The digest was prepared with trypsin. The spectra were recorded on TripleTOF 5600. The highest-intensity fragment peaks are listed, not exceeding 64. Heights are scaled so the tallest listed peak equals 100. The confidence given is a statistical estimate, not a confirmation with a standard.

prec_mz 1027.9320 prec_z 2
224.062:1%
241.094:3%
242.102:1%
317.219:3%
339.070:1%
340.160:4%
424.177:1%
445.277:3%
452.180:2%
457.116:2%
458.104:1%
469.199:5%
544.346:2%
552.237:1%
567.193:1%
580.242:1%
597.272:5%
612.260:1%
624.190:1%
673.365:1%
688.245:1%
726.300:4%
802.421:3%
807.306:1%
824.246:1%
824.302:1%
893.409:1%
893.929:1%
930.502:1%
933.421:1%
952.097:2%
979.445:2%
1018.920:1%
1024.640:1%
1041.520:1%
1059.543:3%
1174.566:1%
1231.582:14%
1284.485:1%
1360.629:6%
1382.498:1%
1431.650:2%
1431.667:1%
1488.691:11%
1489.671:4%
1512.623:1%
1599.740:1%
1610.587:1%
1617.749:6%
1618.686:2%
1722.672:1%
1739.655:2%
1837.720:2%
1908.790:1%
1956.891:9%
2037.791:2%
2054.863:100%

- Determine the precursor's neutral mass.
  2053.849 Da, obtained as 2 × (m/z − 1.00728).

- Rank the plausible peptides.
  {"NGS(+79.97)VEGAEGDEQEEVQVAK": "high"}

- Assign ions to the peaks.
  precursor = 2054.86, y11 = 1231.58, y14 = 1488.69, y15 = 1617.75, y12 = 1360.63, b7-H3PO4 = 597.27, b5-H3PO4 = 469.20, b8-H3PO4 = 726.30, b4-H3PO4 = 340.16, b3-H3PO4 = 241.09, y3 = 317.22, y7 = 802.42, y9 = 1059.54, y4 = 445.28, y5 = 544.35, b17 = 1837.72, y8 = 930.50, b15-H3PO4 = 1512.62, precursor-H2O²⁺ = 1018.92, b13-H3PO4 = 1284.49, b13 = 1382.50, b15 = 1610.59, y9-H2O = 1041.52, b3 = 339.07, y17-H3PO4²⁺ = 893.41, y10 = 1174.57, y13 = 1431.67, y15-H2O = 1599.74

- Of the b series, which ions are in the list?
  b3, b13, b15 and b17.

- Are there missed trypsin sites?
  No site was missed.

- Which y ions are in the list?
  y3, y4, y5, y7, y8, y9, y10, y11, y12, y13, y14 and y15.

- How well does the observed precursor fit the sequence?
  m/z calculated: 1027.9311. Resulting error: +0.8 ppm.